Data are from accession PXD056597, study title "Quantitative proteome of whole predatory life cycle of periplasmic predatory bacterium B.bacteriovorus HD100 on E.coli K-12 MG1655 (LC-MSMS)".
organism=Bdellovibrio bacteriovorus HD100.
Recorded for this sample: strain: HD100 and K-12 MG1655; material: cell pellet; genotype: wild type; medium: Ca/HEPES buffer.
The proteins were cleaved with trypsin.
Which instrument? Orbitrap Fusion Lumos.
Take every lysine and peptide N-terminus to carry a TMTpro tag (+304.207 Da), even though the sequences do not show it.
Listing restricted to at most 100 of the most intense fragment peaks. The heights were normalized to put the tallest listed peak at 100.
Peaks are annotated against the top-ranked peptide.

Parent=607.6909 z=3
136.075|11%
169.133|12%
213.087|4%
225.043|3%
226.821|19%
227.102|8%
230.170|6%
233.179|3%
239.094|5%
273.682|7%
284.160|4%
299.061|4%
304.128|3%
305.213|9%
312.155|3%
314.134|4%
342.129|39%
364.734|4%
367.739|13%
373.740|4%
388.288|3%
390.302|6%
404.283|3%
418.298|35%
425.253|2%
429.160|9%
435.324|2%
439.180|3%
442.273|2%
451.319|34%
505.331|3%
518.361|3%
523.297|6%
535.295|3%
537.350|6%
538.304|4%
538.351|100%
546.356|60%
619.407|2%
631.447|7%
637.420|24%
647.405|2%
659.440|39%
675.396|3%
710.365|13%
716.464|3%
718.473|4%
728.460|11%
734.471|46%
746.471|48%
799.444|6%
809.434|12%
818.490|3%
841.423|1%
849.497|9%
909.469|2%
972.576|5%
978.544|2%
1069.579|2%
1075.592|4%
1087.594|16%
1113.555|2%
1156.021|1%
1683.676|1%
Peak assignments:
451.319	y1 +K
538.351	y2 +S
637.420	y3 +V
734.471	y4 +P
367.739	y4++
849.497	y5 +D
425.253	y5++
978.544	y6 +E
1075.592	y7 +P
538.304	y7++
418.298	b1 +I
546.356	b2 +Q
659.440	b3 +I
746.471	b4 +S
1087.594	b7 +PED
619.407	y3-H2O
716.464	y4-H2O
728.460	b4-H2O
1069.579	b7-H2O
390.302	a1
518.361	a2
631.447	a3
718.473	a4
213.087	int(DP)
227.102	int(PE)
284.160	int(PVS)
312.155	int(DPV)
314.134	int(SPE)
342.129	int(PED)
429.160	int(SPED)
439.180	int(PEDP)
305.213	intact tag
Peptide: IQISPEDPVSK 0.99
Theoretical neutral mass: 1820.0541 Da; Bonds covered: 10 of 10; Precursor neutral mass: 1820.051 Da